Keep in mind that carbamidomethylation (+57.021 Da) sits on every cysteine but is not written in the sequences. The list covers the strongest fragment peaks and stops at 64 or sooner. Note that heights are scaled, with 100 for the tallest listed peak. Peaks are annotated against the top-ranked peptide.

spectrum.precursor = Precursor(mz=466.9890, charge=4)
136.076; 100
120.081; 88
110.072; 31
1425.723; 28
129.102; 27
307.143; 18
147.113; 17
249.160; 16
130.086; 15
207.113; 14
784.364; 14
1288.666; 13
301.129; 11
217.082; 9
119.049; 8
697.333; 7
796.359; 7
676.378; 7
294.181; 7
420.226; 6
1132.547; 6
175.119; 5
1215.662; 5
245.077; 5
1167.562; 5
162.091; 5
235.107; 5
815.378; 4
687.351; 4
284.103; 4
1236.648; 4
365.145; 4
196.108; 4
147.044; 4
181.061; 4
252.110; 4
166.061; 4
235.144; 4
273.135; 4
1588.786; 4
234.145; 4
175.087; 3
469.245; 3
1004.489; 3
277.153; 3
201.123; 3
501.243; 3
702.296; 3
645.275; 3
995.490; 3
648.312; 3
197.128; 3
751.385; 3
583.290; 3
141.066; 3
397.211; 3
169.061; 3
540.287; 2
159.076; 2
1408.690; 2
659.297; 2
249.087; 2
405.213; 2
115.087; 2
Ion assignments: 147.113 = y1, 294.181 = y2, 1288.666 = y10, 1425.723 = y11, 1588.786 = y12, 277.153 = b2, 129.102 = y1-H2O, 130.086 = y1-NH3, 405.213 = y3-NH3, 1408.690 = y11-NH3, 249.160 = a2, 252.110 = int(HN), 273.135 = int(YH-CO), 301.129 = int(YH), 110.072 = immonium H, 120.081 = immonium F, 136.076 = immonium Y
Possible sequences:
* YLYHNEQERPIQFK (confidence 90%)
Elemental formula: C86H125N23O24 | Calculated mass: 1863.9268 Da | Precursor mass error: +0.1 ppm | Bonds covered: 5 of 13 | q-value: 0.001 | Residues the ladder does not order: Y1-L2, N5-Q12

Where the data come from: Organisms in this study: Spodoptera frugiperda and Trichoplusia ni. Sample conditions: strain: Sf21; material: cells; extract: tryptic peptides, high pH reversed-phase prefractionated; method: MaxQuant Andromeda peak list, HCD FTMS. The protein sample was treated with trypsin for digestion. Fragments with a clear isotope pattern were recalculated as singly charged ions.